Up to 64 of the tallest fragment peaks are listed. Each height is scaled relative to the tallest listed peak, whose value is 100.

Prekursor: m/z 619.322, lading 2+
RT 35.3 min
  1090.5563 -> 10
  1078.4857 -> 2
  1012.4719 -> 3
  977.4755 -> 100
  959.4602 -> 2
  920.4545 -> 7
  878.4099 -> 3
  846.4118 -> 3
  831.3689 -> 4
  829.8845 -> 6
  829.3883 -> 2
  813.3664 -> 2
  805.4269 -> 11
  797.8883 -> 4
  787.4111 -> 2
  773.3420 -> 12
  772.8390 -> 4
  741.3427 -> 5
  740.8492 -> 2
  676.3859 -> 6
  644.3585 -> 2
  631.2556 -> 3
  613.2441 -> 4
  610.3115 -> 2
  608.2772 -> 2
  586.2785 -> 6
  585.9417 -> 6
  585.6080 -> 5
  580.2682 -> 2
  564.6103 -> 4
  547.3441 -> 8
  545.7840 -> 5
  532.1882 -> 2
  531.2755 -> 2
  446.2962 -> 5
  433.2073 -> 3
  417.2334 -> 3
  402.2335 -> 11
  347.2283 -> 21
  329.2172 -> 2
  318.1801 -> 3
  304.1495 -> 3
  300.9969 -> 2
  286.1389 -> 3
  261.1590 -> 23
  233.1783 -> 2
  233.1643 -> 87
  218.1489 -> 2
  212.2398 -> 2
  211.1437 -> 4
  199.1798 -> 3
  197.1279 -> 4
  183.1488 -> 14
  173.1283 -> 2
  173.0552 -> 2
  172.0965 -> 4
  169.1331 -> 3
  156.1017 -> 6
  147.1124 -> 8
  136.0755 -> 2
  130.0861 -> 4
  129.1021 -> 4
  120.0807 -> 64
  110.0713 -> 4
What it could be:
1. FLGDEETVK(lac)K - probable
Chemical formula: C55H88N12O20
Calculated mass: 1236.6238 Da
Bonds covered: 9 of 9
Observed mass: 1236.629 Da
Order taken from the database: none
Marked peaks:
y1	147.1124
y2	347.2283
y3	446.2962
y4	547.3441
y5	676.3859
y6	805.4269
y7	920.4545
y8	977.4755
y9	1090.5563
y9++	545.7840
b2	261.1590
b3	318.1801
b4	433.2073
y1-H2O	129.1021
y1-NH3	130.0861
y2-H2O	329.2172
y6-H2O	787.4111
y8-H2O	959.4602
a2	233.1643
precursor-H2O++	610.3115
int. GD	173.0552
int. LGD	286.1389
F immonium	120.0807

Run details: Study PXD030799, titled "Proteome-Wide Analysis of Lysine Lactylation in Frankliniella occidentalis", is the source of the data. The sample was obtained from Frankliniella sp. BIOUG14947-G11. Conditions of this sample: material: whole insect; extract: anti-lactyllysine immunoaffinity enrichment. Proteolysis: trypsin. Instrument: Q Exactive HF; fragmentation: HCD.